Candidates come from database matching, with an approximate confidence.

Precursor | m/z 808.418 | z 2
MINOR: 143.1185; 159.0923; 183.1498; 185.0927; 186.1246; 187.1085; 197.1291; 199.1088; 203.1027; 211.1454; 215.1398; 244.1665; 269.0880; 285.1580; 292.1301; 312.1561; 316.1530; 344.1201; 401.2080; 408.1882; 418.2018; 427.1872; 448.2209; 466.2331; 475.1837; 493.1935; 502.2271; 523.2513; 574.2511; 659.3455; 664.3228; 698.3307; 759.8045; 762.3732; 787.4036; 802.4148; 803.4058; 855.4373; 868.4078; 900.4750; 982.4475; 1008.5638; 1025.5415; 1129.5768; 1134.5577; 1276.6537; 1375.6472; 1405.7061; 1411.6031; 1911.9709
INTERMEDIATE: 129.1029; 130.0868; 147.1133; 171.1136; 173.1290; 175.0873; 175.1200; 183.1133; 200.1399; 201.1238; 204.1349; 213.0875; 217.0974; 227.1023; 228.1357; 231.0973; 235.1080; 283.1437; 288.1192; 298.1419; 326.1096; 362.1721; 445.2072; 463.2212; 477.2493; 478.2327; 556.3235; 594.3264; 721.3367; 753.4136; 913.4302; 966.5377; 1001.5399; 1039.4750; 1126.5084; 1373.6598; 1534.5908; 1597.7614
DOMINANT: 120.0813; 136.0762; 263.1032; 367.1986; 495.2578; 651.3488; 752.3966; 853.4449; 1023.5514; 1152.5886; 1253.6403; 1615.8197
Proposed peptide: LPEFQTLQQLNER [90%]
PTMs: none | Monoisotopic mass: 1614.8366 Da | Observed mass: 1614.821 Da
Peaks accounted for:
  120.0813 imm(F)
  175.1200 y1
  1001.5399 y8
  787.4036 y6
  1129.5768 y9
  1276.6537 y10
  1405.7061 y11
  418.2018 y3
  183.1498 a2
  900.4750 y7
  659.3455 y5
  211.1454 b2

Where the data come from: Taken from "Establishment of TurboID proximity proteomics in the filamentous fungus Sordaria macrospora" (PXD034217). The sample derives from Sordaria macrospora. Conditions of this sample: material: mycelium; medium: Sordaria Westergaard's medium with 50 nM biotin and 40 mg/L arginine; time: 4 days growth; treatment: biotin boost 10 µM, 30 min; extract: biotin affinity purification (Strep-Tactin). Protein digestion was performed with trypsin. The spectra were recorded on Q Exactive HF. The software merged each recognised isotope cluster into one peak at charge 1.